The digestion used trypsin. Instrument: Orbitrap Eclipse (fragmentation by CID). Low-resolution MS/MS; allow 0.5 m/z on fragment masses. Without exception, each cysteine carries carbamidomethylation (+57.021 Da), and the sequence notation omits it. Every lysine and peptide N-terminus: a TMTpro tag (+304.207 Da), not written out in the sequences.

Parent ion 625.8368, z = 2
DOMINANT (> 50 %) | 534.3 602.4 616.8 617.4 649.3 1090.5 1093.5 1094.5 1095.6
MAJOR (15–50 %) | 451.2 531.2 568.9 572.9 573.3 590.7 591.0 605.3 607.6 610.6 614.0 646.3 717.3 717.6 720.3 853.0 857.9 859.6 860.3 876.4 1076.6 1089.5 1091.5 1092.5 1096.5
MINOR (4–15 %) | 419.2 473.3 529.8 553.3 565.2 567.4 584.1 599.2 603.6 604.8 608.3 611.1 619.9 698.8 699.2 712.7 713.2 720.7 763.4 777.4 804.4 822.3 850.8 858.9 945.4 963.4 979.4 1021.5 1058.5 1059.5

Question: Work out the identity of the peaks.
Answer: 419.2 is b1 | 534.3 is b2 | 602.4 is y5 | 616.8 is p-H2O²⁺ | 649.3 is b3 | 717.3 is y6 | 777.4 is b4 | 876.4 is b5 | 945.4 is b6-H2O | 963.4 is b6 | 1058.5 is b7-H2O | 1076.6 is b7

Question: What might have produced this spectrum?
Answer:
  NDDQVSLR (confidence 99%)

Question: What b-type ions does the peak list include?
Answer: b1, b2, b3, b4, b5, b6 and b7.